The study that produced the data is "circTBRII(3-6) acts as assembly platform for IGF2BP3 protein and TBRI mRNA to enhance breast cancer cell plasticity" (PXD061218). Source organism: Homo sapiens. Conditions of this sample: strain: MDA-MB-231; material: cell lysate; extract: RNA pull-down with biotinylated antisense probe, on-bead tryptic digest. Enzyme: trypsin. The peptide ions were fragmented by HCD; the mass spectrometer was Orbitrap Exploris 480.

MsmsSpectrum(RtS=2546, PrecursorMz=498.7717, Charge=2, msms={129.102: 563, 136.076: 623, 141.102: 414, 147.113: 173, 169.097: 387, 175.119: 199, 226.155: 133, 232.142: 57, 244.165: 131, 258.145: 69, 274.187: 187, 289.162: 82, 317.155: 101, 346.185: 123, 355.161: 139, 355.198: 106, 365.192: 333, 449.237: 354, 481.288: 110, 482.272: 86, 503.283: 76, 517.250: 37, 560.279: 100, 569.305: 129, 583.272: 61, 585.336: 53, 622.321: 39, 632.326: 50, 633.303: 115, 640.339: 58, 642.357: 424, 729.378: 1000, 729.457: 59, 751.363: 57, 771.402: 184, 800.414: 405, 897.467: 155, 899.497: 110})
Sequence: VPAPEQVEK
Posterior probability: 0.99
Runners-up: n/a
Elemental formula: C44H73N11O15 | Theoretical neutral mass: 995.5288 Da | Precursor error: +0.1 ppm | Bonds covered: 7 of 8 | Protein: DNA replication ATP-dependent helicase/nuclease DNA2 (DNA2, P51530) | Protein positions: 900-908 | Stretches of unproven order: V7-E8
Peak annotations:
147.113	y1 +K
503.283	y4 +QVE
632.326	y5 +E
729.378	y6 +P
365.192	y6++
800.414	y7 +A
897.467	y8 +P
449.237	y8++
622.321	b6
129.102	y1-H2O
258.145	y2-H2O
355.161	PEQ internal
583.272	PEQVE internal